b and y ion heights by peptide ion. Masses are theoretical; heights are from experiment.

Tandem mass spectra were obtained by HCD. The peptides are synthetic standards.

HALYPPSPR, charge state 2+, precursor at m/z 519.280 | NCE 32
175.12;3 "y1+"
209.10;100 "b2+"
272.17;3 "y2+"
277.16;4 "y5++"
322.19;33 "b3+"
358.69;1 "y6++"
359.20;1 "y3+"
456.26;8 "y4+"
485.25;20 "b4+"
553.31;97 "y5+"
582.30;1 "b5+"
716.37;52 "y6+"
766.39;1 "b7+"
829.46;98 "y7+"
900.49;59 "y8+"

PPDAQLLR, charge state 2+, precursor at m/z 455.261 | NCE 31
175.12;12 "y1+"
195.11;3 "b2+"
288.20;3 "y2+"
310.14;4 "b3+"
381.18;2 "b4+"
401.29;5 "y3+"
406.73;92 "y7++"
509.24;2 "b5+"
529.35;7 "y4+"
600.38;30 "y5+"
622.32;4 "b6+"
715.41;33 "y6+"
735.40;2 "b7+"
812.46;100 "y7+"

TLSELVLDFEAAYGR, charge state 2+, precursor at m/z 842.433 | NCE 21
175.12;3 "y1+"
215.14;12 "b2+"
232.14;27 "y2+"
302.17;5 "b3+"
395.20;28 "y3+"
431.21;14 "b4+"
466.24;19 "y4+"
537.28;19 "y5+"
544.30;27 "b5+"
627.33;1 "y11++"
643.37;42 "b6+"
666.32;19 "y6+"
691.85;2 "y12++"
735.37;14 "y13++"
756.45;17 "b7+"
791.91;1 "y14++"
813.39;28 "y7+"
871.48;12 "b8+"
928.42;69 "y8+"
1018.55;5 "b9+"
1041.50;100 "y9+"
1140.57;48 "y10+"
1147.59;7 "b10+"
1218.63;7 "b11+"
1253.65;14 "y11+"
1289.66;8 "b12+"
1382.70;4 "y12+"
1452.73;4 "b13+"
1469.73;13 "y13+"

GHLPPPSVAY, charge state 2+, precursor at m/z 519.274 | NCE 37
182.08;100 "y1+"
195.09;24 "b2+"
251.64;8 "b5++"
253.12;40 "y2+"
300.17;7 "b6++"
308.17;23 "b3+"
343.68;4 "b7++"
405.22;23 "b4+"
502.28;21 "b5+"
536.27;1 "y5+"
599.33;1 "b6+"
633.32;7 "y6+"
686.36;31 "b7+"
730.38;2 "y7+"
785.43;12 "b8+"
856.47;2 "b9+"

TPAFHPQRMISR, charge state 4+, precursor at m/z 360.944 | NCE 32
175.12;11 "y1+"
199.11;2 "b2+"
262.15;4 "y2+"
296.50;10 "y7+++"
331.69;3 "y5++"
342.19;10 "y8+++"
375.24;3 "y3+"
395.72;12 "y6++"
414.89;3 "y10+++"
444.25;100 "y7++"
447.24;2 "y11+++"
506.28;5 "y4+"
512.78;25 "y8++"
586.31;23 "y9++"
621.83;29 "y10++"
887.49;2 "y7+"

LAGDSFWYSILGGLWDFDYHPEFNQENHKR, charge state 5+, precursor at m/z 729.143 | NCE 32
147.43;4 "y3+++"
175.12;32 "y1+"
185.13;27 "b2+"
242.15;5 "b3+"
303.21;6 "y2+"
357.18;14 "b4+"
440.27;5 "y3+"
444.21;4 "b5+"
463.23;3 "y7++"
479.23;2 "y11+++"
533.59;6 "y12+++"
536.77;10 "y8++"
554.32;14 "y4+"
591.28;15 "b6+"
620.95;14 "y14+++"
649.82;74 "y10++"
659.29;22 "y15+++"
683.36;8 "y5+"
718.34;37 "y11++"
721.32;51 "y16+++"
759.02;7 "y17+++"
777.36;24 "b7+"
778.02;3 "y18+++"
797.03;17 "y19+++"
799.88;41 "y12++"
811.42;7 "y6+"
834.72;7 "y20+++"
857.39;26 "y13++"
925.46;10 "y7+"
930.92;56 "y14++"
940.42;11 "b8+"
988.44;100 "y15++"
1027.45;13 "b9+"
1072.53;9 "y8+"
1081.48;60 "y16++"
1138.02;5 "y17++"
1140.54;9 "b10+"
1195.04;17 "y19++"
1201.57;5 "y9+"
1251.58;7 "y20++"
1298.62;58 "y10+"